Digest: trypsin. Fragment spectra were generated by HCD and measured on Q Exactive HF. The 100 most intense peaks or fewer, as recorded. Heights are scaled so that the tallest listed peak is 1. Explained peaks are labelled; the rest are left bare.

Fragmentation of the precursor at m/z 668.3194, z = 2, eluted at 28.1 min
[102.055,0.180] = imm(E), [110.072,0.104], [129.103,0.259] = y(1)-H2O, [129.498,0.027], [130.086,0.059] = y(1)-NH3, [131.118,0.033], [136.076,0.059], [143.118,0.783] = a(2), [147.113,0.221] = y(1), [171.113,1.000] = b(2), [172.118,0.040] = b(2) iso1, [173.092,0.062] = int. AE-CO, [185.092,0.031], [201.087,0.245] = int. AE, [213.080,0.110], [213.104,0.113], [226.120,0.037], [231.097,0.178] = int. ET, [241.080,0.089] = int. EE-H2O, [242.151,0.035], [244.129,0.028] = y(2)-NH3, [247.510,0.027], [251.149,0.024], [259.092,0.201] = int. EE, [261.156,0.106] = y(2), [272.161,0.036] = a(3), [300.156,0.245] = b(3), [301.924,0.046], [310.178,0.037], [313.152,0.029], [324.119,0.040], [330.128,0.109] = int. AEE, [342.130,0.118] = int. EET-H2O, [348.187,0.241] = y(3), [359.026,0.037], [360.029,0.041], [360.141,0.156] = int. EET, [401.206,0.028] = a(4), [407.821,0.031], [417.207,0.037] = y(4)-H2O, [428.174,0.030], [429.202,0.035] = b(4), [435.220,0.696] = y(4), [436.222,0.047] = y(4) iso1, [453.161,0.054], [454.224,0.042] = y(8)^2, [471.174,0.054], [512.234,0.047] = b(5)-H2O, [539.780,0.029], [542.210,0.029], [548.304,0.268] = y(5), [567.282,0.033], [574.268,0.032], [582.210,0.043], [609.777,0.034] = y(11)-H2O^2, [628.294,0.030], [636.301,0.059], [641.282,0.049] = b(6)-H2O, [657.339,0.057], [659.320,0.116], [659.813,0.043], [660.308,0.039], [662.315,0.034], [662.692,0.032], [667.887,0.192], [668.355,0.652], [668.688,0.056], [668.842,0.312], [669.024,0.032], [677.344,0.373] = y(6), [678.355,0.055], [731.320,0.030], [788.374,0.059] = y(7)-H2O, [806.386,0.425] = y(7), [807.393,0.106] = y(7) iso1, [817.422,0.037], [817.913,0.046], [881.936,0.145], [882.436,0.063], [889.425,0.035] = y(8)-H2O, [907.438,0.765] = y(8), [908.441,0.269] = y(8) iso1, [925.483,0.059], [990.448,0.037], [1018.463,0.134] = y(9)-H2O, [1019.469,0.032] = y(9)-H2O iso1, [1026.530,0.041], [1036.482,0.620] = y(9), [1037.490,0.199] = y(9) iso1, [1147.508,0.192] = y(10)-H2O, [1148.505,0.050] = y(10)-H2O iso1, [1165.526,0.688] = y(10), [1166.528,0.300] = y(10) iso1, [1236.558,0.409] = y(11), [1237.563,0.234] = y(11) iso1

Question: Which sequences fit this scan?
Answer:
1) VAEETEEISSNK | 0.99

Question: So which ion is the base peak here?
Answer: At m/z 171.113: b(2), corresponding to the first 2 residues (VA), charge 1+.

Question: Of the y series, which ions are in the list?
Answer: y1, y2, y3, y4, y5, y6, y7, y8, y9, y10 and y11.

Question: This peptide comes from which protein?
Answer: Craniofacial development protein 1 (Cfdp1, O88271), residues 131 to 142.